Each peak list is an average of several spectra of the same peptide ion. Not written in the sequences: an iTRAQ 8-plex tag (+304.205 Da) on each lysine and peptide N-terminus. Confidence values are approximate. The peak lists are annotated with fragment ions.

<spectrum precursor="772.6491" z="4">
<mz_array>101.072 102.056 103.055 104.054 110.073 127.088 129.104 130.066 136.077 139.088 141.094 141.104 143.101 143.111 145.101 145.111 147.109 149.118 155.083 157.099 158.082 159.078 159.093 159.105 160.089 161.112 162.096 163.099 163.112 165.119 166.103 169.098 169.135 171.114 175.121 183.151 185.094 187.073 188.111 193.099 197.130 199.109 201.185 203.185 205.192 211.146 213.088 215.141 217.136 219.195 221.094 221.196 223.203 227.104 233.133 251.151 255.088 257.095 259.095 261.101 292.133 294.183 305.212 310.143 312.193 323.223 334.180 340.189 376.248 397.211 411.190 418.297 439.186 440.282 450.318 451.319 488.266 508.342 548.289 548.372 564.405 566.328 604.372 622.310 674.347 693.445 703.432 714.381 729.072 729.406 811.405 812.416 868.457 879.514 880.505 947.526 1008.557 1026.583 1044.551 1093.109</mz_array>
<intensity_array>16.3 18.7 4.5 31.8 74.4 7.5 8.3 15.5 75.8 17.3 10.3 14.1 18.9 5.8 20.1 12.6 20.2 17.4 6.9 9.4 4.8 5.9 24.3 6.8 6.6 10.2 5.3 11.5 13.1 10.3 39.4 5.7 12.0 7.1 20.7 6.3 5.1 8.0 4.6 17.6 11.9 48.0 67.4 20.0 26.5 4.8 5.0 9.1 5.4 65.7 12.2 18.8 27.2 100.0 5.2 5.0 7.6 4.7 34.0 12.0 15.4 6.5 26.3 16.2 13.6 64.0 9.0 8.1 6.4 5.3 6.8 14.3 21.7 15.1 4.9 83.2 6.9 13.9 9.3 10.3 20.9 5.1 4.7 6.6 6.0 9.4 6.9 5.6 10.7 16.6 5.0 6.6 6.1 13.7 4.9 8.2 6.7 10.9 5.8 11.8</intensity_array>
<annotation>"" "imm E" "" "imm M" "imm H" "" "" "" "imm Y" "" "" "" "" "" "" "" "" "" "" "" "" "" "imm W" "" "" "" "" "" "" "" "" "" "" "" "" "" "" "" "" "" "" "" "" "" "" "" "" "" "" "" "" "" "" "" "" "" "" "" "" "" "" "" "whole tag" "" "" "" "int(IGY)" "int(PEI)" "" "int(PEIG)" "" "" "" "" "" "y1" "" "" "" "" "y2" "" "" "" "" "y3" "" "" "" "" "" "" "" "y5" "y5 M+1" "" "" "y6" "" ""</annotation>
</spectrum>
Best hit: Q(-17.03)TPEIGYMPGHLTWYFGEELK [90%]
Chemical formula: C131[13C]14H211N31[15N]2O39S; Calculated monoisotopic mass: 3086.5673 Da; Protein match: Protein/nucleic acid deglycase 1 (hchA, P31658); Residues: 216-236

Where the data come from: The sample analysed here came from Escherichia coli. Fragmentation by HCD.